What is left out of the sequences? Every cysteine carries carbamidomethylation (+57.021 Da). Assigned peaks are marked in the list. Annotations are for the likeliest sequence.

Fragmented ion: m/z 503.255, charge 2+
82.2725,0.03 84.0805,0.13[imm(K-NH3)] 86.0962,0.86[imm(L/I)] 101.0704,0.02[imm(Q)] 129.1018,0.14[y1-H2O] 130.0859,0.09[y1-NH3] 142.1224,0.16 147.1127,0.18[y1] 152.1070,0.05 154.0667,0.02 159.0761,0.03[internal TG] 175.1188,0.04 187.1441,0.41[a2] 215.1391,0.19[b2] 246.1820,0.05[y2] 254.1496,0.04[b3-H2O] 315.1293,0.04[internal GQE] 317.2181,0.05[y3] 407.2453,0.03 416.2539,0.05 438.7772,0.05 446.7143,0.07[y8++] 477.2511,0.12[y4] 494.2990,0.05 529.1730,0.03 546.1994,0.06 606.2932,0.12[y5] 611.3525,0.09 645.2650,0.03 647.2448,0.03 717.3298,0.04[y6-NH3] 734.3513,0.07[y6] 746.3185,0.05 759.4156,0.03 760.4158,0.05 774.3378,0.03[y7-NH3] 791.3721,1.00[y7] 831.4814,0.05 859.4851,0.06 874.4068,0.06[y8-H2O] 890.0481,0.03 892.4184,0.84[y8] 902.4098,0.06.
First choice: ITGQECAVK, probability 99%
Chemical formula: C41H72N12O15S | Monoisotopic mass: 1004.4961 Da | Backbone bonds with an ion: 8 of 8 | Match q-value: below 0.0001 | Protein: non-specific serine/threonine protein kinase (CDPK1, A0A125YH30) | Taxon: Toxoplasma gondii | Neutral mass: 1004.495 Da | Order taken from the database: none

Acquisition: This one is from Toxoplasma gondii ME49. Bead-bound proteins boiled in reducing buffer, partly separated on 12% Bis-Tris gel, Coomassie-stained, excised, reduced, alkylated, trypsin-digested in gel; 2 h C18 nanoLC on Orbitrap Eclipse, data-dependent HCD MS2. Experimental condition: strain: ME49; extract: in-gel tryptic digest. The peptides come from proteins digested with trypsin. These spectra were measured on Orbitrap Eclipse.